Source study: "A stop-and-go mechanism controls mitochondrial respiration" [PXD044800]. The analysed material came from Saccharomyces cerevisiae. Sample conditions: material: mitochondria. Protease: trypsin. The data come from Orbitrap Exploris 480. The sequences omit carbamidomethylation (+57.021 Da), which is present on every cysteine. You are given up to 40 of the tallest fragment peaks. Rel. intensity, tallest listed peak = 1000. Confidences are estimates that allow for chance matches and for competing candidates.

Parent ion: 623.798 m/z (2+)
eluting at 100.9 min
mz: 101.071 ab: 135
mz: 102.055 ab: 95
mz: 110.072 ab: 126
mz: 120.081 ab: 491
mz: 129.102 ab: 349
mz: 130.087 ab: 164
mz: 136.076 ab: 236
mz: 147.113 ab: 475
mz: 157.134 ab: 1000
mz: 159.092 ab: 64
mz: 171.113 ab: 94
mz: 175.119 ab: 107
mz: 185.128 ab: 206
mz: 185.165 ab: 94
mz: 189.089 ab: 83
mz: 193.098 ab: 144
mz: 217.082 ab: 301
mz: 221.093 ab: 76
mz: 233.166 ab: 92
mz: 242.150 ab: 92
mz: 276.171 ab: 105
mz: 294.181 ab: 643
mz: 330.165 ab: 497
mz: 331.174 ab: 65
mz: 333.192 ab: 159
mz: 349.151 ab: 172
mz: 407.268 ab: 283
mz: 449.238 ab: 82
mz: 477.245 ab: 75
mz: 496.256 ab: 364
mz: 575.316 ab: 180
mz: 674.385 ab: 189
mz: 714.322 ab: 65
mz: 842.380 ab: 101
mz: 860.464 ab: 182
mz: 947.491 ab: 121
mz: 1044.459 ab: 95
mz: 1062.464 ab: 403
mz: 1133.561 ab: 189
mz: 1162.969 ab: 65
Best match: AIGYQW(+31.99)YWK
P(correct): 90%
Modified residues: dioxidation on W6
Elemental formula: C62H79N13O15
Matched intensity: 51%
Backbone bonds with an ion: 7 of 8
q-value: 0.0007
Neutral mass: 1245.581 Da
Order not shown by the fragments: A1-I2
Explained peaks:
mz: 101.071 ab: 135 ann: Imm-Q
mz: 102.055 ab: 95 ann: unknown
mz: 110.072 ab: 126 ann: unknown
mz: 120.081 ab: 491 ann: unknown
mz: 129.102 ab: 349 ann: y1-H2O
mz: 130.087 ab: 164 ann: y1-NH3
mz: 136.076 ab: 236 ann: Imm-Y
mz: 147.113 ab: 475 ann: y1
mz: 157.134 ab: 1000 ann: a2
mz: 159.092 ab: 64 ann: Imm-W
mz: 171.113 ab: 94 ann: internal IG
mz: 175.119 ab: 107 ann: unknown
mz: 185.128 ab: 206 ann: b2
mz: 185.165 ab: 94 ann: unknown
mz: 189.089 ab: 83 ann: unknown
mz: 193.098 ab: 144 ann: internal GY-CO
mz: 217.082 ab: 301 ann: unknown
mz: 221.093 ab: 76 ann: internal GY
mz: 233.166 ab: 92 ann: unknown
mz: 242.150 ab: 92 ann: b3
mz: 276.171 ab: 105 ann: unknown
mz: 294.181 ab: 643 ann: unknown
mz: 330.165 ab: 497 ann: unknown
mz: 331.174 ab: 65 ann: unknown
mz: 333.192 ab: 159 ann: y2
mz: 349.151 ab: 172 ann: y4-NH3++
mz: 407.268 ab: 283 ann: unknown
mz: 449.238 ab: 82 ann: unknown
mz: 477.245 ab: 75 ann: unknown
mz: 496.256 ab: 364 ann: y3
mz: 575.316 ab: 180 ann: unknown
mz: 674.385 ab: 189 ann: unknown
mz: 714.322 ab: 65 ann: y4
mz: 842.380 ab: 101 ann: y5
mz: 860.464 ab: 182 ann: unknown
mz: 947.491 ab: 121 ann: unknown
mz: 1044.459 ab: 95 ann: unknown
mz: 1062.464 ab: 403 ann: y7
mz: 1133.561 ab: 189 ann: unknown
mz: 1162.969 ab: 65 ann: unknown